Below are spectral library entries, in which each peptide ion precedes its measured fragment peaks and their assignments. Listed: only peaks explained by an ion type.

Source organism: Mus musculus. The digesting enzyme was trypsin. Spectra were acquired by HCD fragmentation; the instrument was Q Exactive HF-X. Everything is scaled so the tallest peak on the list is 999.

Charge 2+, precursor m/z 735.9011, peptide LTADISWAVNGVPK
mz 129.102 abund 999 <y1-H2O> / mz 147.113 abund 356 <y1> / mz 197.129 abund 339 <b2-H2O> / mz 215.139 abund 377 <b2> / mz 244.166 abund 543 <y2> / mz 401.204 abund 299 <b4> / mz 514.300 abund 95 <y5> / mz 684.410 abund 101 <y7> /
mz 870.488 abund 119 <y8> / mz 957.514 abund 282 <b9>
Match confidence: 99%

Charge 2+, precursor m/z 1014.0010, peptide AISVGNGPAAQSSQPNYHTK
mz 157.134 abund 204 <a2> / mz 159.113 abund 86 <internal SV-CO> / mz 185.129 abund 228 <b2> / mz 187.107 abund 90 <internal SV> / mz 248.160 abund 121 <y2> / mz 254.150 abund 350 <b3-H2O> / mz 272.160 abund 274 <b3> / mz 353.218 abund 173 <b4-H2O> /
mz 367.210 abund 69 <y3-H2O> / mz 385.219 abund 260 <y3> / mz 512.229 abund 70 <internal PNYH> / mz 548.286 abund 94 <y4> / mz 599.315 abund 79 <b7> / mz 714.848 abund 113 <y13++> / mz 741.368 abund 116 <y6-H2O> / mz 743.357 abund 116 <y14++> /
mz 759.378 abund 999 <y6> / mz 828.890 abund 143 <y16++> / mz 869.422 abund 75 <y7-H2O> / mz 870.409 abund 137 <y7-NH3> / mz 878.417 abund 79 <y17++> / mz 913.427 abund 96 <y18-NH3++> / mz 921.938 abund 117 <y18++> / mz 974.468 abund 197 <y8> /
mz 1005.487 abund 181 <precursor-NH3++> / mz 1061.500 abund 440 <y9> / mz 1172.535 abund 207 <y10-NH3> / mz 1189.560 abund 265 <y10> / mz 1260.597 abund 284 <y11> / mz 1331.630 abund 73 <y12> / mz 1428.685 abund 393 <y13> / mz 1485.708 abund 334 <y14> /
mz 1599.754 abund 92 <y15> / mz 1639.754 abund 82 <y16-NH3> / mz 1656.770 abund 322 <y16>
Match confidence: 99%